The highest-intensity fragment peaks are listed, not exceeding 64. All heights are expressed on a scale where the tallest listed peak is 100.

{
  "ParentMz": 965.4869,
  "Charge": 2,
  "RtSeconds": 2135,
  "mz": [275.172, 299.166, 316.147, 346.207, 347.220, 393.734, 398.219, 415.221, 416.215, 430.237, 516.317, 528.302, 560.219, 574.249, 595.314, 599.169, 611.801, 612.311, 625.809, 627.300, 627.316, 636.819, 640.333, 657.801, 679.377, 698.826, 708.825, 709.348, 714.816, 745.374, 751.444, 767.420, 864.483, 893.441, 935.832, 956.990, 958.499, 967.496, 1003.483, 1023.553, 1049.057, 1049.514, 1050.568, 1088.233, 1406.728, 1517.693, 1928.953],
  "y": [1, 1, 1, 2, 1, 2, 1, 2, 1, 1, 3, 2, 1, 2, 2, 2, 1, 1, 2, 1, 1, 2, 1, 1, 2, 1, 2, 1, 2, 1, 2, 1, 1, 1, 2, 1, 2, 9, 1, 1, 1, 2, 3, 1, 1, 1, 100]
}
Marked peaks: 275.172 (y(3) +AGK), 346.207 (y(4) +A), 516.317 (y(6) +AV), 679.377 (y(7) +Y), 636.819 (y(12)(2+)), 415.221 (b(4)), 528.302 (b(5) +L), 625.809 (b(11)(2+)), 698.826 (b(12)-NH3(2+))
Possible peptides:
  VTVDLEHNDNIYAVAAGK as its M+1 isotope 0.80
Measured neutral mass: 1928.959 Da (M+1 peak)

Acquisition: Sample species: Caulobacter vibrioides NA1000. Sample conditions: strain: NA1000; material: whole cells. Cleaved with trypsin. Measured on timsTOF Pro.